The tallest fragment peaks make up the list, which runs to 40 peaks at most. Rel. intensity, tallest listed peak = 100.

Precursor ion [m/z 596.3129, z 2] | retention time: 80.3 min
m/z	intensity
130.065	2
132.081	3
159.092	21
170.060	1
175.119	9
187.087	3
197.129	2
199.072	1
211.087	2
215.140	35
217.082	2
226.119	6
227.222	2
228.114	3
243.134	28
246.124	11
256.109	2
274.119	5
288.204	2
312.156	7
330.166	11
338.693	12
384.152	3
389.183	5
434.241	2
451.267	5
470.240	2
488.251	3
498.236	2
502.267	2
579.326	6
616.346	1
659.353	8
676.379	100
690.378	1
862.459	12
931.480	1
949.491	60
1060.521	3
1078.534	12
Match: LESWPQYLR, 99%
Mods: none
Formula: C56H82N14O15
Theoretical neutral mass: 1190.6084 Da
Cleavages seen: 8 of 8
Protein match: Elongation factor 1-alpha (eef1a1l3, Q7ZWA1)
Taxon: Danio rerio
Residues the ladder does not order: none
Peak identities:
m/z 159.092: imm. W
m/z 175.119: y1
m/z 199.072: int(ES-H2O)
m/z 215.140: a2
m/z 217.082: int(ES)
m/z 226.119: int(PQ)
m/z 243.134: b2
m/z 246.124: int(SW-CO)
m/z 256.109: int(SW-H2O)
m/z 274.119: int(SW)
m/z 288.204: y2
m/z 312.156: b3-H2O
m/z 330.166: b3
m/z 338.693: y5++
m/z 389.183: int(PQY)
m/z 434.241: y3-NH3
m/z 451.267: y3
m/z 498.236: b4-H2O
m/z 502.267: int(PQYL)
m/z 579.326: y4
m/z 659.353: y5-NH3
m/z 676.379: y5
m/z 862.459: y6
m/z 931.480: y7-H2O
m/z 949.491: y7
m/z 1060.521: y8-H2O
m/z 1078.534: y8

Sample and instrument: Derived from Danio rerio. The digestion used trypsin. Method used for fragmentation: HCD.